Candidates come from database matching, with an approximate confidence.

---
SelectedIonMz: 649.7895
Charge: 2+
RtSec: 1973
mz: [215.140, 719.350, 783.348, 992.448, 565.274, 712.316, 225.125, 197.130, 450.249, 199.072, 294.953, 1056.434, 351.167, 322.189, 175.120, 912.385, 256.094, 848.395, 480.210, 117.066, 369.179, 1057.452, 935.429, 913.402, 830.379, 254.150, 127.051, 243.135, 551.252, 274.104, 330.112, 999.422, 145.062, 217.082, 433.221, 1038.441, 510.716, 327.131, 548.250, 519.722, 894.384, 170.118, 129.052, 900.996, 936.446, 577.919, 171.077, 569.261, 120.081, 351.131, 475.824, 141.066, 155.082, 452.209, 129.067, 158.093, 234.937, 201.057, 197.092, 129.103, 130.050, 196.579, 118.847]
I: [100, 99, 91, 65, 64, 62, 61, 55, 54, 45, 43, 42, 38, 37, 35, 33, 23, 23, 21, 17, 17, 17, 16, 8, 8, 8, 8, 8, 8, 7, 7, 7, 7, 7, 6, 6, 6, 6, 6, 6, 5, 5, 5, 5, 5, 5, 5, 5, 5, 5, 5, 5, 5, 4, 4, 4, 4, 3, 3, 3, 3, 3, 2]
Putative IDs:
  ELGSEAM(ox)DQFR: almost certain
PTMs: oxidation on M7
Chemical formula: C53H83N15O21S
Precursor error: +2.8 ppm
Explained intensity: 76%
Protein match: Potassium voltage-gated channel subfamily A member 10 (KCNA10, Q16322)
Residues whose order the peaks leave open: E1-L2
Interpreted peaks:
internal GS-CO: 117.07
imm. F: 120.08
internal GS-H2O: 127.05
internal GS: 145.06
y1-NH3: 158.09
y1: 175.12
internal SE-H2O: 199.07
a2: 215.14
internal SE: 217.08
b2-H2O: 225.13
b2: 243.14
internal GSE-H2O: 256.09
internal GSE: 274.10
y2: 322.19
b4-H2O: 369.18
y3-NH3: 433.22
y3: 450.25
y9-H2O^2: 519.72
y4-NH3: 548.25
y4: 565.27
b6-H2O: 569.26
y5: 712.32
y6-CH4SO: 719.35
y6: 783.35
y7-CH4SO: 848.40
y7-H2O: 894.38
y7: 912.39
y8-CH4SO: 935.43
y9-CH4SO: 992.45
y8: 999.42
y9-H2O: 1038.44
y9: 1056.43

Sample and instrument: The origin of the sample is Homo sapiens. Note that fragmentation was by HCD.